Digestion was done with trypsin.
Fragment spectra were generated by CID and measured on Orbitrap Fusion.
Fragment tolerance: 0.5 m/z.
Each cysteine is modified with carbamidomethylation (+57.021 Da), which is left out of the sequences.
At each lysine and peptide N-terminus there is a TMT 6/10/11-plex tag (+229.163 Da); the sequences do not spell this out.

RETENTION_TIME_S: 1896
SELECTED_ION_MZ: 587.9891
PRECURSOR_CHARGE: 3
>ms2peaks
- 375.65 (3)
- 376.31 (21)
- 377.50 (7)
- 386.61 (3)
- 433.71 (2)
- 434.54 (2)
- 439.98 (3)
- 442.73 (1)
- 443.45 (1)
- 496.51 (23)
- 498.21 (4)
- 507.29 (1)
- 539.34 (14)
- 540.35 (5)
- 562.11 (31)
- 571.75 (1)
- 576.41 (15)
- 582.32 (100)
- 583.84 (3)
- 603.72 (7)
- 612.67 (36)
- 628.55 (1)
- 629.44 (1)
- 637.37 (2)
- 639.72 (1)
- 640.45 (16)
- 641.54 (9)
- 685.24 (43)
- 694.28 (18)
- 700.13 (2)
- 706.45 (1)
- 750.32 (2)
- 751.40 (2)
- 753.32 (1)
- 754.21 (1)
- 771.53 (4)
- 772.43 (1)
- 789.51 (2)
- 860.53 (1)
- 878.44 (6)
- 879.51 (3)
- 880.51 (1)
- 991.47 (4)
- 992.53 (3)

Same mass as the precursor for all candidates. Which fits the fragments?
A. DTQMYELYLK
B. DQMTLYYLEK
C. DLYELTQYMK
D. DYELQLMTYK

DYELQLMTYK (D). For the b and y ions, the match counts are 1 for A, 1 for B, 4 for C and 10 for D.

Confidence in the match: confident, 99%
Peak labels: 376.31: y1+, 377.50: y1+ isotope, 439.98: b5++, 496.51: b6++, 539.34: y2+, 540.35: y2+ isotope, 562.11: b7++, 582.32: parent-H2O+++, 612.67: b8++, 640.45: y3+, 641.54: y3+ isotope, 685.24: b9-H2O++, 694.28: b9++, 771.53: y4+, 772.43: y4+ isotope, 878.44: b5+, 879.51: b5+ isotope, 991.47: b6+, 992.53: b6+ isotope